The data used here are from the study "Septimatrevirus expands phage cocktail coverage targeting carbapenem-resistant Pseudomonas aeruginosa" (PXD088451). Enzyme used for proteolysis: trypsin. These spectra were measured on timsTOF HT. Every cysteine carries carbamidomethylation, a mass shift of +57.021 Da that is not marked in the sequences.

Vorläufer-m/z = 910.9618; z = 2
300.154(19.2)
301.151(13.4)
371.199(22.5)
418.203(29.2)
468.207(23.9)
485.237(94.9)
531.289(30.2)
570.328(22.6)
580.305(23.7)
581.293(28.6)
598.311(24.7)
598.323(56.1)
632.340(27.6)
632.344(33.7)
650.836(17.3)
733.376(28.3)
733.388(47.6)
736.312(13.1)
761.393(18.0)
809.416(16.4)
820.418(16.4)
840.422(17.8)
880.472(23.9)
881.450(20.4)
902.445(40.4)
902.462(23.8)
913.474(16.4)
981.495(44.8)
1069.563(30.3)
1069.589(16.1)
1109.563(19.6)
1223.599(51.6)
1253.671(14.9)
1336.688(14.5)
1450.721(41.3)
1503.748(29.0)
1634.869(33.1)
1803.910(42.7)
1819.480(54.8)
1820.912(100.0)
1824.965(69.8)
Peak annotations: 418.203 = y3, 531.289 = y4, 632.340 = y5, 733.388 = y6, 981.495 = y8, 1109.563 = y9, 1223.599 = y10, 1336.688 = y11, 1450.721 = y12, 761.393 = y13²⁺, 1634.869 = y14, 300.154 = b3, 371.199 = b4, 485.237 = b5, 598.323 = b6, 840.422 = b8, 1503.748 = y13-H2O, 809.416 = y14-NH3²⁺, 468.207 = b5-NH3, 580.305 = b6-H2O, 581.293 = b6-NH3, 570.328 = a6, 902.445 = parent-NH3²⁺, 1820.912 = parent
What it could be: {"DALANLNQTFTTLENR": "99%"}
Formula: C77H125N23O28 | Theoretical neutral mass: 1819.9064 Da | Explained intensity: 65% | Bonds covered: 11 of 15 | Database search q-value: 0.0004 | Stretches of unproven order: D1-A2, T9-F10, E14-R16